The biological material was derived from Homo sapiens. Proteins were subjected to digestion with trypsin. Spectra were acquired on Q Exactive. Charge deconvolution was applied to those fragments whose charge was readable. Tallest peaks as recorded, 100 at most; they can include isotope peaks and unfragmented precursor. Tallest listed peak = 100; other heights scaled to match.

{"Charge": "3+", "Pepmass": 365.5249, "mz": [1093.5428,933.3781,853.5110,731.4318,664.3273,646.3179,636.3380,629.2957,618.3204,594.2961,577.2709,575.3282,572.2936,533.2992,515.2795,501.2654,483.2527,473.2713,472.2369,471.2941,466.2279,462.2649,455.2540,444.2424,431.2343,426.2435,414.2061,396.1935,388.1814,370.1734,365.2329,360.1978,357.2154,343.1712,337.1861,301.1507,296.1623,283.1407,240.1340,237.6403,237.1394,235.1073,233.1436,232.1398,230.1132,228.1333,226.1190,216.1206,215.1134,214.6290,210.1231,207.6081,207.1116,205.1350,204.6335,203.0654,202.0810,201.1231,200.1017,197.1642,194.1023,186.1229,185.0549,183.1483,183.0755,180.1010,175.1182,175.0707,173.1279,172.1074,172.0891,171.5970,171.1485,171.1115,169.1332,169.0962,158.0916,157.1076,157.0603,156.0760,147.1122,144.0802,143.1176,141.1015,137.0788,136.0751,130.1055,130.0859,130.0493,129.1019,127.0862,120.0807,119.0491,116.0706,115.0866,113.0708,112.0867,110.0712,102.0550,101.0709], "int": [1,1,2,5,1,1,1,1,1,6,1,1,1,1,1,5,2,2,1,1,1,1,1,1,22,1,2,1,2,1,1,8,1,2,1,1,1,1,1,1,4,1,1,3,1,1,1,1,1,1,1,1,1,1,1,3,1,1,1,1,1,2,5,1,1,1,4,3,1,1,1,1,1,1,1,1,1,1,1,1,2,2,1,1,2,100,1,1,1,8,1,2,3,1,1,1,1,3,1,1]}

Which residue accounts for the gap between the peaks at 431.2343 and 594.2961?
The distance between the peaks is 163.0618, which fits the residue mass of tyrosine (Y), 163.0633.

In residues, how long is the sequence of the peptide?
10 residues in total.

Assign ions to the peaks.
136.0751 [imm Y], 431.2343 [y4], 360.1978 [y3], 594.2961 [y5], 501.2654 [b5], 185.0549 [internal-DS-H2O], 175.1182 [y1], 232.1398 [y2], 203.0654 [internal-DS], 175.0707 [internal-DS-CO], 137.0788 [imm Y iso1], 483.2527 [b5-H2O], 388.1814 [b4], 473.2713 [a5], 414.2061 [y4-NH3], 186.1229 [b2], 343.1712 [y3-NH3], 158.0916 [y1-NH3], 207.1116 [internal-YA-CO], 200.1017 [internal-AQ], 664.3273 [b6], 101.0709 [imm Q], 577.2709 [y5-NH3], 207.6081 [y4-NH3++], 215.1134 [y2-NH3], 172.0891 [y3-NH3++], 112.0867 [imm R-NH3], 173.1279 [internal-SL-CO], 216.1206 [y4++], 172.1074 [internal-AQ-CO], 444.2424 [internal-KDSL], 283.1407 [b3-H2O], 157.1076 [y1-H2O], 301.1507 [b3], 646.3179 [b6-H2O], 169.0962 [b2-NH3], 233.1436 [y2 iso1], 201.1231 [internal-SL], 235.1073 [internal-YA], 370.1734 [b4-H2O]

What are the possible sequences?
  GKDSLYAQGR | near certain, 99%

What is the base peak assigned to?
The ion at m/z 136.0751 is imm Y, corresponding to the immonium ion of tyrosine.

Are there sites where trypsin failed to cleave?
1 in total, after K2.